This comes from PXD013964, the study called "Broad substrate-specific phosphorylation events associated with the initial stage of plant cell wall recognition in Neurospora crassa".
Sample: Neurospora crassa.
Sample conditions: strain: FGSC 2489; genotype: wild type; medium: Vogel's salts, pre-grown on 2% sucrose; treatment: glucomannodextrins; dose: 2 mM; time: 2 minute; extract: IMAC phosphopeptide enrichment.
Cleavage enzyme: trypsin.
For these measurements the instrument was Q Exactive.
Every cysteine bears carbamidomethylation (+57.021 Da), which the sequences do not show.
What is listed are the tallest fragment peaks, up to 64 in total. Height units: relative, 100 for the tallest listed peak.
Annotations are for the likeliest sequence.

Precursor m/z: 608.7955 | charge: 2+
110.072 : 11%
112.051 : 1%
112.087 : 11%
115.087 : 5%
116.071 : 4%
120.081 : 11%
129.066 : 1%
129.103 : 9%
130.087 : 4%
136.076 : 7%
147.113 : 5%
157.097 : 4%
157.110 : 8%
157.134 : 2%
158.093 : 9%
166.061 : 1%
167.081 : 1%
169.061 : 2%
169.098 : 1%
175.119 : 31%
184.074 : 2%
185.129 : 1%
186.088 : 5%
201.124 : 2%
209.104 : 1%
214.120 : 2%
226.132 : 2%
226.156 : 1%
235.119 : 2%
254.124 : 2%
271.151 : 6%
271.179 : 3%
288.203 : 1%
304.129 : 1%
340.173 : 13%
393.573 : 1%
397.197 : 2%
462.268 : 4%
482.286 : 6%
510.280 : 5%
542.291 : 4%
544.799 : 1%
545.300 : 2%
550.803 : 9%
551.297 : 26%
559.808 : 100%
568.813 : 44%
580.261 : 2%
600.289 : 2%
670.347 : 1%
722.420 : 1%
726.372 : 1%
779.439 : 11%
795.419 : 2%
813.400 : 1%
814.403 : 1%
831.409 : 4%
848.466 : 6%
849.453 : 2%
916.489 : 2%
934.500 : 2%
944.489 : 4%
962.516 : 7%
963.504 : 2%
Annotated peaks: prec-H3PO4^2+ 559.808, y1 175.119, b3-H3PO4 340.173, imm. R-NH3 112.087, imm. F 120.081, y7 779.439, y1-NH3 158.093, y1-H2O 157.110, y8-H3PO4 848.466, b2 271.151, b5-H3PO4 510.280, b8-H3PO4 831.409, y4 462.268, b9-H3PO4 944.489, y2-NH3 271.179, b2-NH3 254.124, internal SL 201.124, b4-H3PO4 397.197, y2 288.203, y6 722.420
Potential peptides:
1) RNS[Phospho]GIFSSLR (secure, 99%)
Modified residues: phosphorylation on S3
Molecular formula: C48H82N17O18P
Calculated mass: 1215.5761 Da
Mass error: +0.3 ppm
Intensity explained: 55%
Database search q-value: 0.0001
From protein: Uncharacterized protein (NCU01910, Q7SH96)
Organism: Neurospora crassa
Neutral mass: 1215.576 Da
Order not shown by the fragments: R1-N2, I5-F6